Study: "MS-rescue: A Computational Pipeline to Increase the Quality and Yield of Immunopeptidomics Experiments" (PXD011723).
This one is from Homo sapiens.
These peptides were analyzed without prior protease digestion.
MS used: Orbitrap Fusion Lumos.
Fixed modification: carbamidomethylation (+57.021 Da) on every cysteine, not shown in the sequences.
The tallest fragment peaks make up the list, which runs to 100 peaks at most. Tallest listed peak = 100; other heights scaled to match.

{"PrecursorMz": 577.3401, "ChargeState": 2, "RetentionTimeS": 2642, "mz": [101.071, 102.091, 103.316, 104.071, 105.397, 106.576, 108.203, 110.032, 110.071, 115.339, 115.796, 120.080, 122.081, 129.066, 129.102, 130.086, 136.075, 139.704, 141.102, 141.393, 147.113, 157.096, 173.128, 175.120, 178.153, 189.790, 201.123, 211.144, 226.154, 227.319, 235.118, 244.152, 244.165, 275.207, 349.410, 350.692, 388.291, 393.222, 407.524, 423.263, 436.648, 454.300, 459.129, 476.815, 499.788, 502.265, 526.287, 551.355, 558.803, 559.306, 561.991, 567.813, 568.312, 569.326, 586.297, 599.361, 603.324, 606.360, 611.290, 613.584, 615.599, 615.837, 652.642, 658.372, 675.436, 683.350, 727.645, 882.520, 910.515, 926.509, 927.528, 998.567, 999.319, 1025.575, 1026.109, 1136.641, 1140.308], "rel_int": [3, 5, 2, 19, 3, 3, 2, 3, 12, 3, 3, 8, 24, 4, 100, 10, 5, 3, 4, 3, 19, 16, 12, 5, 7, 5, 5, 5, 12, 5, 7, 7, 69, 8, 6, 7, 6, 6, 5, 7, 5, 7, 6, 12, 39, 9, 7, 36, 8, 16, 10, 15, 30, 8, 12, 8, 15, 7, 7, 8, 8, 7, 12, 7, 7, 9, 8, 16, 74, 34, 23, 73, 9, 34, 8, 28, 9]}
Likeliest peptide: KVNNFPPLPK
Certainty: 99%
Mods: none; Precursor error: +0.1 ppm; Share of listed intensity explained: 44%; Bonds covered: 6 of 9; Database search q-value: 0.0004; Source protein: Secretory carrier-associated membrane protein 5 (SCAMP5, Q8TAC9); Residues: 4-13; Measured neutral mass: 1152.666 Da
Assigned peaks: 147.113 -> y1 +K; 244.165 -> y2 +P; 454.300 -> y4 +PL; 551.355 -> y5 +P; 926.509 -> y8 +NNF; 1025.575 -> y9 +V; 603.324 -> b5; 350.692 -> b6^2+ +P; 910.515 -> b8 +PL; 129.102 -> y1-18; 130.086 -> y1-17; 226.154 -> y2-18; 211.144 -> b2-17; 586.297 -> b5-17; 683.350 -> b6-17; 882.520 -> a8; 120.080 -> imm. F